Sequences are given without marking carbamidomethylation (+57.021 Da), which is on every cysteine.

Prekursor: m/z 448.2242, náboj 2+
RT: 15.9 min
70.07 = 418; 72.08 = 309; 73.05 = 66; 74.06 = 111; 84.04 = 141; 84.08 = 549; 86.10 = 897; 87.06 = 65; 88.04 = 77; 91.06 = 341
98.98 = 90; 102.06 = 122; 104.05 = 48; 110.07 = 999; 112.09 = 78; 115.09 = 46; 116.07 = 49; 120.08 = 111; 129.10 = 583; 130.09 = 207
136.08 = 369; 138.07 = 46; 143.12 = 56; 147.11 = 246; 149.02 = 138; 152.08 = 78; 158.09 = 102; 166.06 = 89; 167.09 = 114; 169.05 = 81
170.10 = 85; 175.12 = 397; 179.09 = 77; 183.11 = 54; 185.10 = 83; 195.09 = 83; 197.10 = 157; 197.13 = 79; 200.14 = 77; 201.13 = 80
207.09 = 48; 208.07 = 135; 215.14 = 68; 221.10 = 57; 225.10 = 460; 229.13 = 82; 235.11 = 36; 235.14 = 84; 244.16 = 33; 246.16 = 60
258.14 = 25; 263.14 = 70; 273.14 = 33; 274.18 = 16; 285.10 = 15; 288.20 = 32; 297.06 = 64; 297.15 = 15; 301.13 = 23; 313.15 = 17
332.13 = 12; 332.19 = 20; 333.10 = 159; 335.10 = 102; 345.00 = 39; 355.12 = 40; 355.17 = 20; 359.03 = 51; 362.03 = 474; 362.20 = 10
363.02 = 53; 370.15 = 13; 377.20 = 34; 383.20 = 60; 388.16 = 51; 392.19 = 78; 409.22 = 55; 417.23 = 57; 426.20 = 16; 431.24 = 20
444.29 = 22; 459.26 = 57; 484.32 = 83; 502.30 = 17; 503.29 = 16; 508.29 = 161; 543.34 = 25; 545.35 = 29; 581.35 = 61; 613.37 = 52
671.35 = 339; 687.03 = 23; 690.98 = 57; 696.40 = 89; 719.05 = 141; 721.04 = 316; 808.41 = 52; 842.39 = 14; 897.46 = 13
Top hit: SHYVYAR - near certain
Elemental formula: C41H58N12O11 | Calculated mass: 894.4348 Da | Error: -1.1 ppm | Share of listed intensity explained: 32% | Bond coverage: 6 of 6 | Species: Schistosoma mansoni | Neutral mass: 894.434 Da | Cleavage: one end was not made by the enzyme
Peaks accounted for: immonium V = 72.08, immonium H = 110.07, immonium R-NH3 = 112.09, immonium Y = 136.08, y1-NH3 = 158.09, y1 = 175.12, a2 = 197.10, b2-H2O = 207.09, b2 = 225.10, y2-NH3 = 229.13, y2 = 246.16, b3-H2O = 370.15, b3 = 388.16, y3-NH3 = 392.19, y3 = 409.22, internal YVY = 426.20, y4 = 508.29, y5 = 671.35, y6 = 808.41

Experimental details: The sample was sourced from Schistosoma mansoni. Sample details: material: male head; time: adult, 45 days after mouse infection; sex: male. The protease used was trypsin.